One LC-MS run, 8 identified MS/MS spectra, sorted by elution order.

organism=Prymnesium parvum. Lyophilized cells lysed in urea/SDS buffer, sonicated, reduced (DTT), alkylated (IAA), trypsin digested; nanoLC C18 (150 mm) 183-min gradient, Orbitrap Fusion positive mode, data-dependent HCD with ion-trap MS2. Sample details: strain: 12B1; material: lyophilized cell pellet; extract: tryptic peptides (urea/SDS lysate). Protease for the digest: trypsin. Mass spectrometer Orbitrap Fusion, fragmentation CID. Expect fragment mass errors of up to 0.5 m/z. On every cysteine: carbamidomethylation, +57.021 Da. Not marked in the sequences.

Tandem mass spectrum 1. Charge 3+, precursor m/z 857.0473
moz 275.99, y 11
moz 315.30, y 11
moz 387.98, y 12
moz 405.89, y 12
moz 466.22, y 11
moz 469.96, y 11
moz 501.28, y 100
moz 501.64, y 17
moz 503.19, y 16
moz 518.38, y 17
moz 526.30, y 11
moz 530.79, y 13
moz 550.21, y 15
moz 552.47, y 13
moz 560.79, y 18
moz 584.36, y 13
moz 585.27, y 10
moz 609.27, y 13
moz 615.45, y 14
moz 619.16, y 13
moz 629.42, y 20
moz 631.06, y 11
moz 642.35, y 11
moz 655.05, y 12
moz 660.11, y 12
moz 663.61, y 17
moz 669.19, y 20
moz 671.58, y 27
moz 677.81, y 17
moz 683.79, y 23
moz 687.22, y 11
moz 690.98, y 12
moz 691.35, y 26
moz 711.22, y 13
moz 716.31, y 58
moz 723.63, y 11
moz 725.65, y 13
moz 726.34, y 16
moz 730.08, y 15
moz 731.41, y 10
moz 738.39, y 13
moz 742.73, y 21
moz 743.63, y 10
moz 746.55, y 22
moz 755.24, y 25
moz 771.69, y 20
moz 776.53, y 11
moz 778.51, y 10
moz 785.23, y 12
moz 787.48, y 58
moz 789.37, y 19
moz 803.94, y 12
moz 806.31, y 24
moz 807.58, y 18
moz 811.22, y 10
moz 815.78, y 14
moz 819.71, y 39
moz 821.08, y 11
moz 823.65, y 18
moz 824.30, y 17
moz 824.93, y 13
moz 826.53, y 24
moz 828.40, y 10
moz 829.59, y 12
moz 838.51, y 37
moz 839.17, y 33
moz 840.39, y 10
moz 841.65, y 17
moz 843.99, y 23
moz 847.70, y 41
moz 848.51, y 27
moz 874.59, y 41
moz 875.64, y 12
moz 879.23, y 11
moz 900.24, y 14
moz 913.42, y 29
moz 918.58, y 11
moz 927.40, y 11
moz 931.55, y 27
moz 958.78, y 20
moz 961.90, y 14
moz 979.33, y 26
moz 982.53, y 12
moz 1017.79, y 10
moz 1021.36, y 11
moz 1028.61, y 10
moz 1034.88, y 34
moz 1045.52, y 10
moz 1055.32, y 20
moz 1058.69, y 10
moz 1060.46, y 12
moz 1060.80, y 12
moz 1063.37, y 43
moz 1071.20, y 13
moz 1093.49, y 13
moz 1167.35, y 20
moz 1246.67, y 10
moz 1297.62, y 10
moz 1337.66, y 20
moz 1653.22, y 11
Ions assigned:
  315.30 y_6++ or y_3-H2O+
  501.28 y_5+
  530.79 y_11++
  629.42 y_6+
  642.35 a_6+
  716.31 y_7+
  787.48 y_8+
  789.37 b_7-H2O+
  819.71 b_15++
  824.30 y_17++ or y_24+++
  874.59 y_9+
  875.64 y_9+ isotope
  918.58 b_18-H2O++
  927.40 b_18++
  931.55 y_10+
  1034.88 b_20++
  1060.46 y_11+
  1337.66 b_12+
Top hit: VPEESQHDSQSLDGEGSASQPAASR (fairly confident)
PTMs: none; Explained intensity: 28%; Order not fixed by the main ion series: V1-L12, D13-G14, P21-R25

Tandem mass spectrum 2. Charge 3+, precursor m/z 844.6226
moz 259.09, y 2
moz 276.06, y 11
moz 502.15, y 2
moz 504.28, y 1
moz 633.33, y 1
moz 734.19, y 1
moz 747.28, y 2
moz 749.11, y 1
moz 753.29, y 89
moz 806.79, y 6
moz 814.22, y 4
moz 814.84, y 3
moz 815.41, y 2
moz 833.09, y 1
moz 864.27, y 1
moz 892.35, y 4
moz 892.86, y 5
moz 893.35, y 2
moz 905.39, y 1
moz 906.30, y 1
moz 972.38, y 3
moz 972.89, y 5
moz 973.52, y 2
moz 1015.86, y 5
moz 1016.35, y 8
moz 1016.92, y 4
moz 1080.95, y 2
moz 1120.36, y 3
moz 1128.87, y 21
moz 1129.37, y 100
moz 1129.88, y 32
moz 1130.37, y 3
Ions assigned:
  276.06 b_2+
  753.29 y_19+++
  814.22 y_13++
  892.35 y_15++
  972.38 y_16++
  1016.35 y_17++
  1129.37 y_19++
Top hit: DCPESCGVCTTGCMDHDENCK (fairly confident)
PTMs: only the fixed ones; Explained intensity: 67%; Order not fixed by the main ion series: D1-C2, P3-E4, G7-V8, C9-K21

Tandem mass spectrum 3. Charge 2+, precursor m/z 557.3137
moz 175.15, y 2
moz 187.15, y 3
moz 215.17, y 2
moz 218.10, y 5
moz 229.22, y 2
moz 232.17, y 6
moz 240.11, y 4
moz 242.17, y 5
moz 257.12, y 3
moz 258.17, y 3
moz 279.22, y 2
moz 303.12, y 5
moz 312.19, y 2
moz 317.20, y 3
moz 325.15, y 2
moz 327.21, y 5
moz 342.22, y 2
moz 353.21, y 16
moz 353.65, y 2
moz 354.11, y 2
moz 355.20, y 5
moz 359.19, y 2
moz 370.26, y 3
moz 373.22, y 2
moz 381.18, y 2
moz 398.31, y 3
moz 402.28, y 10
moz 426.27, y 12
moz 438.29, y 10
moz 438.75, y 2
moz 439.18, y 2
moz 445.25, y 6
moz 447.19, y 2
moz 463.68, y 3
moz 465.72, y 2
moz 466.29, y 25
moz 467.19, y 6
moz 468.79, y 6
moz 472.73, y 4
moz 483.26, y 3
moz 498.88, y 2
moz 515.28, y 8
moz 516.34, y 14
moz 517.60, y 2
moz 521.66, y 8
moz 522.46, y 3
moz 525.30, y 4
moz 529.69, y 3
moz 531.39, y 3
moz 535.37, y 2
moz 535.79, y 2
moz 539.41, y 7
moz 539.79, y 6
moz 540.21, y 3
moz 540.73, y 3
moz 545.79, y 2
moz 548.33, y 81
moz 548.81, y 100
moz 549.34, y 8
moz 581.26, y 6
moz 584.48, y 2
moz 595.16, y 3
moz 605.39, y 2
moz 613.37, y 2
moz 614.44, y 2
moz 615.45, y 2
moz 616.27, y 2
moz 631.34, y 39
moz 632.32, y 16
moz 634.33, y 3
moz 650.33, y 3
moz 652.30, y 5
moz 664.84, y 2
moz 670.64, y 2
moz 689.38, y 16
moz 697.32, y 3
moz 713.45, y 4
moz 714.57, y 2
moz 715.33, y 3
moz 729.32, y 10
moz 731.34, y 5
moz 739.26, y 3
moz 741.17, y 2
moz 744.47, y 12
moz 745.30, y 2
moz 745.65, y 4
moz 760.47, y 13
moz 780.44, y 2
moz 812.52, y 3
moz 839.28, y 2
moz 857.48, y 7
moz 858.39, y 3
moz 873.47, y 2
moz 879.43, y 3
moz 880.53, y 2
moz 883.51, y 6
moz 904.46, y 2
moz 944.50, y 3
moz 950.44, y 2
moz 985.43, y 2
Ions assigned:
  218.10 y_2+
  229.22 a_2+
  240.11 b_2-NH3+
  257.12 b_2+
  317.20 y_3+
  342.22 a_3+
  353.21 b_3-NH3+
  370.26 b_3+
  445.25 y_4+
  466.29 b_4-NH3+
  467.19 b_4-NH3+ isotope
  483.26 b_4+
  516.34 y_5+
  548.33 parent-H2O++
  581.26 b_5-NH3+
  613.37 y_6-H2O+
  631.34 y_6+
  632.32 y_6+ isotope
  652.30 b_6-NH3+
  744.47 y_7+
  745.30 y_7+ isotope
  780.44 b_7-NH3+
  857.48 y_8+
  858.39 y_8+ isotope
  879.43 b_8-NH3+
  880.53 b_8-NH3+ isotope
  950.44 b_9-NH3+
Top hit: QQLIDAQVAK (confident)
PTMs: none; Explained intensity: 42%; Order not fixed by the main ion series: A9-K10

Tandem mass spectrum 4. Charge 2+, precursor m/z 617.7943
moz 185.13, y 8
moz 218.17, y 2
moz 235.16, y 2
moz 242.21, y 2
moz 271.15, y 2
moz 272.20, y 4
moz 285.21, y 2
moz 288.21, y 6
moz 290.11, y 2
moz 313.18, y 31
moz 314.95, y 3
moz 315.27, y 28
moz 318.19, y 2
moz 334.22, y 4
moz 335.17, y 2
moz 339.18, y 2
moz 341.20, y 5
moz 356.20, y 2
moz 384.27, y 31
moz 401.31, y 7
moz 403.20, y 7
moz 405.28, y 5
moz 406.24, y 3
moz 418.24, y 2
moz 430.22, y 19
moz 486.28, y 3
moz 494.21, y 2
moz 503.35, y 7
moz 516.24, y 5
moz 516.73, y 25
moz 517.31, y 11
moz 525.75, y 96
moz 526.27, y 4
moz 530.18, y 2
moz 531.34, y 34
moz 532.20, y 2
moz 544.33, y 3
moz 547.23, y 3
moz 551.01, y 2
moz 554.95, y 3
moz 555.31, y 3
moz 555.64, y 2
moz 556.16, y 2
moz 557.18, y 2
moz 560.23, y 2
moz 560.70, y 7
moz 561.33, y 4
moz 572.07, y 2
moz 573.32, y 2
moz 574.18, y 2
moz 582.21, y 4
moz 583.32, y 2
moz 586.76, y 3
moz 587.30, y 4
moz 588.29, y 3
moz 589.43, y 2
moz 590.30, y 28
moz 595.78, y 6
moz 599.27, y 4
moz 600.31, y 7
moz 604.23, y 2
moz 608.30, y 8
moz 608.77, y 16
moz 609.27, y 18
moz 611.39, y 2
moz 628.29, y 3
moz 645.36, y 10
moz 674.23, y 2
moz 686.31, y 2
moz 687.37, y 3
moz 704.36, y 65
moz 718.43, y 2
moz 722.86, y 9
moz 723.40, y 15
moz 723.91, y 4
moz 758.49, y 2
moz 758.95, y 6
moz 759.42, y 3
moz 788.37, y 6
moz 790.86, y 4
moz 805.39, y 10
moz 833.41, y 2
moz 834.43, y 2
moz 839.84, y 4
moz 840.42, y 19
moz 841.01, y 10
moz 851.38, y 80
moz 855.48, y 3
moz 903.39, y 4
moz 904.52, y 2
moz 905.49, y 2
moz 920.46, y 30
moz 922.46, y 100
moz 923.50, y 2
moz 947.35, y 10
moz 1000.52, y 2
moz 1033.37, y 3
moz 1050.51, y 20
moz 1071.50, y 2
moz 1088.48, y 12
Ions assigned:
  185.13 b_2+
  218.17 y_2+
  285.21 a_3+
  313.18 b_3+
  315.27 y_3+
  384.27 b_4+
  430.22 y_4+
  503.35 a_5+
  516.73 y_9-H2O++
  525.75 y_9++
  531.34 b_5+
  532.20 b_5+ isotope
  590.30 y_5+
  608.77 parent-H2O++
  628.29 b_6-NH3+
  645.36 b_6+
  687.37 y_6-NH3+
  704.36 y_6+
  788.37 b_7-NH3+
  805.39 b_7+
  851.38 y_7+
  903.39 b_8-NH3+
  920.46 b_8+
  922.46 y_8+
  923.50 y_8+ isotope
  1050.51 y_9+
  1071.50 b_10-NH3+
  1088.48 b_10+
Top hit: ALQAFNCDPAK (confident)
PTMs: only the fixed ones; Explained intensity: 69%; Order not fixed by the main ion series: A1-L2

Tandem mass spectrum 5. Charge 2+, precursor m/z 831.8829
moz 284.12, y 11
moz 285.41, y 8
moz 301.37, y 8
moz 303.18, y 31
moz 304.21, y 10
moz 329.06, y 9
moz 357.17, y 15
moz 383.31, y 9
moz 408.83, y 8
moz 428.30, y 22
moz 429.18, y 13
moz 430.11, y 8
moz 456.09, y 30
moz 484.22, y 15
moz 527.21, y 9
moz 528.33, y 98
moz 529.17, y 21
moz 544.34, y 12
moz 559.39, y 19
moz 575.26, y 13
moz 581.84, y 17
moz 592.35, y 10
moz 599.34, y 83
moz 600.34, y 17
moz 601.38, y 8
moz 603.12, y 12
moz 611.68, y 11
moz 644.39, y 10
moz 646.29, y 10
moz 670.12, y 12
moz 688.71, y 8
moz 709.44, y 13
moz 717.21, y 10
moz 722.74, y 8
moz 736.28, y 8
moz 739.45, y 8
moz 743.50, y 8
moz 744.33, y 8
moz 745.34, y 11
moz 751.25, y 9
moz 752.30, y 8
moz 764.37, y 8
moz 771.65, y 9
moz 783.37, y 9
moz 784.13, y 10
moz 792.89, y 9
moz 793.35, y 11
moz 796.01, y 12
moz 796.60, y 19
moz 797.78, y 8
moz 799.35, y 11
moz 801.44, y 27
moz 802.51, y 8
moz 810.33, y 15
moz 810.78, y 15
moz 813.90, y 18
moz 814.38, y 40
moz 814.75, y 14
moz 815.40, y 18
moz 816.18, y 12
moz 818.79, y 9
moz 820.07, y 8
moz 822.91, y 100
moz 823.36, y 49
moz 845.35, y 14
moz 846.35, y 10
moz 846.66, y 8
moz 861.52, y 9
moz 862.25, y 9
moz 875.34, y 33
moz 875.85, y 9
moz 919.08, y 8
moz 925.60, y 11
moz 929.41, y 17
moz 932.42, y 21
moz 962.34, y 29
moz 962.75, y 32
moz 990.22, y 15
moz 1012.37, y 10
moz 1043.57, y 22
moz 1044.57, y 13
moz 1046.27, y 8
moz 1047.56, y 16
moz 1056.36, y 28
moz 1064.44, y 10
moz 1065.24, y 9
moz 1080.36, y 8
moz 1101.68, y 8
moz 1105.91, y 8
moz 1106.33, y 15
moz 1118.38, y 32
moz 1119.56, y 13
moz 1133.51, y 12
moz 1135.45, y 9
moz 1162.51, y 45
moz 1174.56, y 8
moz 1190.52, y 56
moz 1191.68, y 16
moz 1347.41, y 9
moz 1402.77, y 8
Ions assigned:
  303.18 y_3+
  357.17 b_4-NH3+
  528.33 y_5+
  529.17 y_5+ isotope
  592.35 a_6+
  599.34 y_6+
  600.34 y_6+ isotope
  739.45 y_14++
  783.37 y_8-H2O+
  801.44 y_8+
  802.51 y_8+ isotope
  822.91 parent-H2O++
  845.35 b_8-NH3+
  929.41 y_9+
  932.42 b_9-NH3+
  1043.57 y_10+
  1044.57 y_10+ isotope
  1064.44 b_10+
  1065.24 b_10+ isotope
  1135.45 b_11+
  1190.52 y_11+
  1191.68 y_11+ isotope
Top hit: QGMGVFNQSDAPQAGR (confident)
PTMs: none; Explained intensity: 37%; Order not fixed by the main ion series: Q1-G2, M3-V5, S9-D10, P12-Q13, A14-R16

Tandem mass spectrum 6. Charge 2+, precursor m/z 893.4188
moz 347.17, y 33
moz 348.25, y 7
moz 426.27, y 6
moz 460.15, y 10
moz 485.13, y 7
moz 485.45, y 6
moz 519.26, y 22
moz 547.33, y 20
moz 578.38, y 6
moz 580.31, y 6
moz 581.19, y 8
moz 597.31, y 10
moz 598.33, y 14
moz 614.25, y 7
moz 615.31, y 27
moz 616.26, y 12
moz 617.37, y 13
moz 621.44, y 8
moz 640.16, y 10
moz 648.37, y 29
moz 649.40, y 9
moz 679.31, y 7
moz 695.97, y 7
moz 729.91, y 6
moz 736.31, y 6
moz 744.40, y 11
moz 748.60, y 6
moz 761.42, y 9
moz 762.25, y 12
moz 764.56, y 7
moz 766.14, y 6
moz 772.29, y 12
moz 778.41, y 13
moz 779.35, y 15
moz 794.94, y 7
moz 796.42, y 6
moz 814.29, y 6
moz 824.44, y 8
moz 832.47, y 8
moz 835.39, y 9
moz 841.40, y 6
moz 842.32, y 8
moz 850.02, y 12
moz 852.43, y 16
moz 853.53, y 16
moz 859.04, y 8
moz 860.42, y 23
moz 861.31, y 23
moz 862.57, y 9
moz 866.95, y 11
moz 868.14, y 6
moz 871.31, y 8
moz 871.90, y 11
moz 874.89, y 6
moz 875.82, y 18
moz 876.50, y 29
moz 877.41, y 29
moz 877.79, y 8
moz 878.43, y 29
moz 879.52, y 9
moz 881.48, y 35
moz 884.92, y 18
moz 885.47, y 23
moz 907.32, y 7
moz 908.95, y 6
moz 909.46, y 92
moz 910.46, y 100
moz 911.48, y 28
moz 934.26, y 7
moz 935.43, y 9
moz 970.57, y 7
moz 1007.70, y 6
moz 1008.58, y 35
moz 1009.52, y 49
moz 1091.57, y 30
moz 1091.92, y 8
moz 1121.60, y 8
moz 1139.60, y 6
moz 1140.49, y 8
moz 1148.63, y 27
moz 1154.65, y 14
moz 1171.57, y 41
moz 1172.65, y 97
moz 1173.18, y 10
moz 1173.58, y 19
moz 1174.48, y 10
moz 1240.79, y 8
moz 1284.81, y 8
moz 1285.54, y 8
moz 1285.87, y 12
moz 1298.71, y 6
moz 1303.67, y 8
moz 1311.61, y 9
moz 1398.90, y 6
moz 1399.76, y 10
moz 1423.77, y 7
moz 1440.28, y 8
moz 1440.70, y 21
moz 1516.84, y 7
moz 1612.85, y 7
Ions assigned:
  347.17 y_3+
  460.15 y_4+
  485.13 b_5-NH3+
  547.33 y_5+
  597.31 b_6-H2O+
  598.33 b_6-NH3+
  615.31 b_6+
  616.26 b_6+ isotope
  648.37 y_6+
  649.40 y_6+ isotope
  761.42 b_7-NH3+
  778.41 b_7+
  835.39 y_8-NH3+
  852.43 y_8+
  860.42 b_8-NH3+
  877.41 b_8+
  909.46 y_9+
  1008.58 y_10+
  1121.60 b_11-NH3+
  1171.57 y_11+
  1284.81 y_12+
  1298.71 a_13+
Top hit: GDQSNIYVGGFTSIGDR (confident)
PTMs: none; Explained intensity: 30%; Order not fixed by the main ion series: G1-N5, G10-F11, G15-R17

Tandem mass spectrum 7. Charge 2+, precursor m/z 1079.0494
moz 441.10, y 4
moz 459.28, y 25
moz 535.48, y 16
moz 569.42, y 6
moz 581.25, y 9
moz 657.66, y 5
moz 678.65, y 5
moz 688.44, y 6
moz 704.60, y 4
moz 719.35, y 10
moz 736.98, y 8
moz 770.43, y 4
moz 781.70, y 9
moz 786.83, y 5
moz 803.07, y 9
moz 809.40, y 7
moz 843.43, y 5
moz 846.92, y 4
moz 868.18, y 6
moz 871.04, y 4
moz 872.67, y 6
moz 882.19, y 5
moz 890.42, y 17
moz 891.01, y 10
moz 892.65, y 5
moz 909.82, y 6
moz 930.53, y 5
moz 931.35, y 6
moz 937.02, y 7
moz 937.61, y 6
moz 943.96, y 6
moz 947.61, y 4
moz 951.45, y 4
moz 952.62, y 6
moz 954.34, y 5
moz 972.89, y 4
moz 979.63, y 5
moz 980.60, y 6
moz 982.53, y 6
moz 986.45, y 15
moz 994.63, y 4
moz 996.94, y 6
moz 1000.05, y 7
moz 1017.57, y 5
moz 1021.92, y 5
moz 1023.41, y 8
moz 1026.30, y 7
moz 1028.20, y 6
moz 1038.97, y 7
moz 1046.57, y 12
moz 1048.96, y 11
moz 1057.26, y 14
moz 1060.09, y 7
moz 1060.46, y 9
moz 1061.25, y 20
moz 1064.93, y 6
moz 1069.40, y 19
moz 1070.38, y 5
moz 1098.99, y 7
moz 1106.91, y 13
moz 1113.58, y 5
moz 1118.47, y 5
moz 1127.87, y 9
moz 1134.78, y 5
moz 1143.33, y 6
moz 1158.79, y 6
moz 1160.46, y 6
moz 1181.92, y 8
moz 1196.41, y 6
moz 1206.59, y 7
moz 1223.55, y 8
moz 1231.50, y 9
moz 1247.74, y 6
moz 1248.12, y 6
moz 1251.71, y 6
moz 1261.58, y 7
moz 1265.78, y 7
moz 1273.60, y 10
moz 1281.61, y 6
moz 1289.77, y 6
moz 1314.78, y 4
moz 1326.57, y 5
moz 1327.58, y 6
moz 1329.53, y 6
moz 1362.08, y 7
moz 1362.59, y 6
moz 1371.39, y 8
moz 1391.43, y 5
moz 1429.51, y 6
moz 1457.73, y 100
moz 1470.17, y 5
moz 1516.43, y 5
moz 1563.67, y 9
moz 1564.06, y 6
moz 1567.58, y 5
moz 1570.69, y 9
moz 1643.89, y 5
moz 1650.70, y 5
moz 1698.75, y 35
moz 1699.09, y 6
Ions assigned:
  459.28 y_5+
  581.25 y_12++
  688.44 y_8+
  979.63 b_10-H2O+
  1023.41 y_11+
  1134.78 b_11+
  1160.46 y_12+
  1247.74 b_12-H2O+
  1265.78 b_12+
  1273.60 y_13+
  1457.73 y_15+
  1570.69 b_15+
  1643.89 y_17+
  1698.75 b_17+
Top hit: LGLETSVPSLHMGFTGAPGTGK (confident)
PTMs: none; Explained intensity: 28%; Order not fixed by the main ion series: L1-T5, S6-V7, P8-S9, G13-F14, G16-A17, P18-K22

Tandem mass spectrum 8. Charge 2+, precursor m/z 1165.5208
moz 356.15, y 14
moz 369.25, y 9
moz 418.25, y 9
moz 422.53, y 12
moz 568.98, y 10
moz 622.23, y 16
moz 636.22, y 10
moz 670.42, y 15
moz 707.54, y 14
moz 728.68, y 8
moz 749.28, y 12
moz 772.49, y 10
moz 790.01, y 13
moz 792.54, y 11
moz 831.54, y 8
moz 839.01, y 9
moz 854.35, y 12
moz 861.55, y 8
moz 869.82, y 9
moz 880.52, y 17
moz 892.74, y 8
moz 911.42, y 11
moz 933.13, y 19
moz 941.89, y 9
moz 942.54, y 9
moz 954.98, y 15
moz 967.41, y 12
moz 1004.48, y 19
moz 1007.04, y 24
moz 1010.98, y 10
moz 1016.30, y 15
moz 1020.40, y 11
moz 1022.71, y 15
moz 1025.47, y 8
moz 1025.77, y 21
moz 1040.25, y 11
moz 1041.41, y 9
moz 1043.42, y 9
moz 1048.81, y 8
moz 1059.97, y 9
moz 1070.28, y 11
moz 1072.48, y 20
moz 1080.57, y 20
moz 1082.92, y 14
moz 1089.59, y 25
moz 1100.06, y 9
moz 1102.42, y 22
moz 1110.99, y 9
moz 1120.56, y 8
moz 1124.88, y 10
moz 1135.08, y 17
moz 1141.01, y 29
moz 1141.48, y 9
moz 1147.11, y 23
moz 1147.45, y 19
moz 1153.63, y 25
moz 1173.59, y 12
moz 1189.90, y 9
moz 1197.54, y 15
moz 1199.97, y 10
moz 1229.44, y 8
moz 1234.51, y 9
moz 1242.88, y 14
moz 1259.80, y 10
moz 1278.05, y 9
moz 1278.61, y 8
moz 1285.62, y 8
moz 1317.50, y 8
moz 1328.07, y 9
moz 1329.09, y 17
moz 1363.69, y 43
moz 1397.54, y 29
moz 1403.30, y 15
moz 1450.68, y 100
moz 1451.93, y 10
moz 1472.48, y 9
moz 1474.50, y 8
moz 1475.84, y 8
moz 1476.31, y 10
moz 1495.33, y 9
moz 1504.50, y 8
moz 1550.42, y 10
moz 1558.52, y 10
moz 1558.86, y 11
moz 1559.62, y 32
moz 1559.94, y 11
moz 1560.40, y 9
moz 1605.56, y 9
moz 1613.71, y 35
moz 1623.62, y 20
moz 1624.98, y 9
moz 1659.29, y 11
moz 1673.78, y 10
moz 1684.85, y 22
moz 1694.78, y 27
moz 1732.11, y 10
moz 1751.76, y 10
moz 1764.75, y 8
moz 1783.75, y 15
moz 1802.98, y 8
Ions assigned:
  369.25 b_4-H2O+
  636.22 y_6+
  880.52 b_8+
  892.74 y_17++
  967.41 b_9+
  1072.48 y_20++
  1363.69 y_13+
  1397.54 b_13+
  1450.68 y_14+
  1613.71 y_15+
  1623.62 b_15+
  1684.85 y_16+
  1694.78 b_16+
  1783.75 y_17+
Top hit: DAISCVAYSPDSMLLASGCANK (fairly confident)
PTMs: only the fixed ones; Explained intensity: 26%; Order not fixed by the main ion series: D1-A2, I3-C5, P10-M13, S17-K22